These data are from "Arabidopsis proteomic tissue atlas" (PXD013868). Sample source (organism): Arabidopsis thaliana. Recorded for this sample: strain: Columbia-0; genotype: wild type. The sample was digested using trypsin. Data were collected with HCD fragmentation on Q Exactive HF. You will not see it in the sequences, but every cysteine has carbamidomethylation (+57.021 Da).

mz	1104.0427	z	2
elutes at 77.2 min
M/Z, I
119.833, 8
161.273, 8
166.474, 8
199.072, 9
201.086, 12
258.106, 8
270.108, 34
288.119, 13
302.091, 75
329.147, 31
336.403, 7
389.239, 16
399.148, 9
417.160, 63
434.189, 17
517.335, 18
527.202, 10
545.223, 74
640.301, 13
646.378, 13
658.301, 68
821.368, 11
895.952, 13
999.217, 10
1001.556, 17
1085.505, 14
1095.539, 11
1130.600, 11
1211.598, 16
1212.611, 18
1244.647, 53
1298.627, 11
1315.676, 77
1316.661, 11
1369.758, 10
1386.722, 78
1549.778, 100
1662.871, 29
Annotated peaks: y3 at 389.239 | y4 at 517.335 | y5 at 646.378 | y8 at 1001.556 | y9 at 1130.600 | y10 at 1244.647 | y11 at 1315.676 | y12 at 1386.722 | y13 at 1549.778 | y14 at 1662.871 | y15++ at 895.952 | b3 at 288.119 | b4 at 417.160 | b5 at 545.223 | b6 at 658.301 | b7 at 821.368 | b2-H2O at 199.072 | b3-H2O at 270.108 | b4-H2O at 399.148 | b5-H2O at 527.202 | b6-H2O at 640.301 | precursor-NH3++ at 1095.539 | int(AE) at 201.086 | int(EQ) at 258.106 | int(AEQ) at 329.147
Candidates, best first: {"DTAEQIYAANENLQEKLEK": 0.99}
Mods: none
Formula: C94H151N25O36
Calculated mass: 2206.0754 Da
Precursor error: -2.0 ppm
Intensity explained: 79%